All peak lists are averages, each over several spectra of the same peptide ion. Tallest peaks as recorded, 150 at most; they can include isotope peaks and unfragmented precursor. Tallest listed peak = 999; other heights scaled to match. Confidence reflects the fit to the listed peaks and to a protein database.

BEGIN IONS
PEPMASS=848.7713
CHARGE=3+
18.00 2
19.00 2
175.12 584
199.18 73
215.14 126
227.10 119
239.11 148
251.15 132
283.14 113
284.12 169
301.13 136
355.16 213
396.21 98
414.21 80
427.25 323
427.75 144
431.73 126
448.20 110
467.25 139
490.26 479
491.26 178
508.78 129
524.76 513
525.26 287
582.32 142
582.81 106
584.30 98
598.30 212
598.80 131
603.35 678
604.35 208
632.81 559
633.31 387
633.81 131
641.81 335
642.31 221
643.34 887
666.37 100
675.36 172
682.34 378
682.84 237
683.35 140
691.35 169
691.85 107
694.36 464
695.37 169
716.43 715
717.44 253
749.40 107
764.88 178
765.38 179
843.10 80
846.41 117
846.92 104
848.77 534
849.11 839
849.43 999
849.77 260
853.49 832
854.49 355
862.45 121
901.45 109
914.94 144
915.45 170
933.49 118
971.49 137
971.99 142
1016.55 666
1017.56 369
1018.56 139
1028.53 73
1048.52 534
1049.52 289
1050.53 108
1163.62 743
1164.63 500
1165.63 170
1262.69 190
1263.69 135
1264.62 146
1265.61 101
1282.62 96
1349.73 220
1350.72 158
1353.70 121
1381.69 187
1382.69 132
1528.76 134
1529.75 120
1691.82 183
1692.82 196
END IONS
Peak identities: 175.12: y1 | 490.26: y4 | 603.35: y5 | 716.43: y6 | 853.49: y7 | 427.25: y7(2+) | 1016.55: y8 | 508.78: y8(2+) | 1163.62: y9 | 582.32: y9(2+) | 1262.69: y10 | 1349.73: y11 | 675.36: y11(2+) | 239.11: b2 | 694.36: b6 | 396.21: b7(2+) | 862.45: b8 | 431.73: b8(2+) | 933.49: b9 | 467.25: b9(2+) | 1048.52: b10 | 524.76: b10(2+) | 598.30: b11(2+) | 1282.62: b12 | 641.81: b12(2+) | 1381.69: b13 | 691.35: b13(2+) | 1528.76: b14 | 764.88: b14(2+) | 1691.82: b15 | 846.41: b15(2+) | 914.94: b16(2+) | 971.49: b17(2+) | 1264.62: b12-H2O | 632.81: b12-H2O(2+) | 682.34: b13-H2O(2+) | 666.37: a6 | 1353.70: a13 | 843.10: prec-NH3(3+) | 848.77: prec(3+) | 251.15: internal HL | 301.13: internal YH | 355.16: internal PAAD | 414.21: internal YHL | 448.20: internal FYH | 427.75: y7(2+)+i | 491.26: y4+i | 525.26: b10(2+)+i | 582.81: y9(2+)+i | 598.80: b11(2+)+i | 604.35: y5+i | 633.31: b12-H2O(2+)+i | 633.81: b12-H2O(2+)+2i | 642.31: b12(2+)+i | 682.84: b13-H2O(2+)+i | 683.35: b13-H2O(2+)+2i | 691.85: b13(2+)+i | 695.37: b6+i | 717.44: y6+i | 765.38: b14(2+)+i | 846.92: b15(2+)+i | 849.11: prec(3+)+i | 849.43: prec(3+)+2i | 849.77: prec(3+)+3i | 854.49: y7+i | 915.45: b16(2+)+i | 971.99: b17(2+)+i | 1017.56: y8+i | 1018.56: y8+2i | 1049.52: b10+i | 1050.53: b10+2i | 1164.63: y9+i | 1165.63: y9+2i | 1263.69: y10+i | 1265.61: b12-H2O+i | 1350.72: y11+i | 1382.69: b13+i | 1529.75: b14+i | 1692.82: b15+i
Matches:
1) THREGLPAADFSVFYHLISIDR, 99%
Modified residues: none | Calculated monoisotopic mass: 2543.2921 Da | Cleavages seen: 15 of 21 | From protein: NADH-quinone oxidoreductase subunit C/D (nuoC, P33599) | Protein positions: 82-103 | Order not shown by the fragments: T1-H2, R3-L6, S19-D21

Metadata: The biological source of the sample is Escherichia coli. Which fragmentation method? HCD.